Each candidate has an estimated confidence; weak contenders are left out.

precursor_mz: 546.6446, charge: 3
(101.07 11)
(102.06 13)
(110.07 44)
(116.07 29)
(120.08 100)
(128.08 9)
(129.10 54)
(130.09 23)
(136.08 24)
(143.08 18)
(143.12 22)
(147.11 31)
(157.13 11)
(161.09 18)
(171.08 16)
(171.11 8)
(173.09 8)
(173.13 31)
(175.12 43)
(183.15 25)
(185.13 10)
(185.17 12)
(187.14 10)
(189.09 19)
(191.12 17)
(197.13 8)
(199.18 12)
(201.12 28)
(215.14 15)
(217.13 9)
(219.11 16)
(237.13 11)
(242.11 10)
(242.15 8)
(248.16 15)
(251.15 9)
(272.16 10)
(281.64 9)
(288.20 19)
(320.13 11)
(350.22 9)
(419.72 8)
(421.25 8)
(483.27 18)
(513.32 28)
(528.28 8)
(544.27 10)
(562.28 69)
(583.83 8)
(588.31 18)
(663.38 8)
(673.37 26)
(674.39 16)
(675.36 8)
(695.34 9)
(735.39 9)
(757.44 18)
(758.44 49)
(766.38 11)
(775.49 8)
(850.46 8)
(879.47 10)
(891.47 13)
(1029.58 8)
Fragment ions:
* 147.11 = y1 +K
* 161.09 = y3++ +SS
* 562.28 = y6 +PGS
* 281.64 = y6++
* 675.36 = y7 +I
* 1029.58 = y10 +IQL
* 583.83 = y11++ +H
* 189.09 = b2 +ST
* 850.46 = b8
* 129.10 = y1-H2O
* 130.09 = y1-NH3
* 544.27 = y6-H2O
* 171.08 = b2-H2O
* 242.11 = b3-H2O
* 350.22 = internal-IVH
* 421.25 = internal-AIVH
* 101.07 = imm Q
* 110.07 = imm H
Suggested sequence: STAIVHIQLIPGSSSK (very high)
Modified residues: none
Formula: C72H124N20O23
Precursor error: -1.7 ppm
Intensity explained: 31%
Neutral mass: 1636.912 Da

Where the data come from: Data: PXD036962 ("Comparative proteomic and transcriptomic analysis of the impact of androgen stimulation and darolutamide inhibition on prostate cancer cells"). Species: Homo sapiens. Sample details: strain: VCaP; material: prostate cancer cell line. The digest was prepared with trypsin. The mass spectrometer used was Q Exactive Plus, with HCD as the fragmentation method.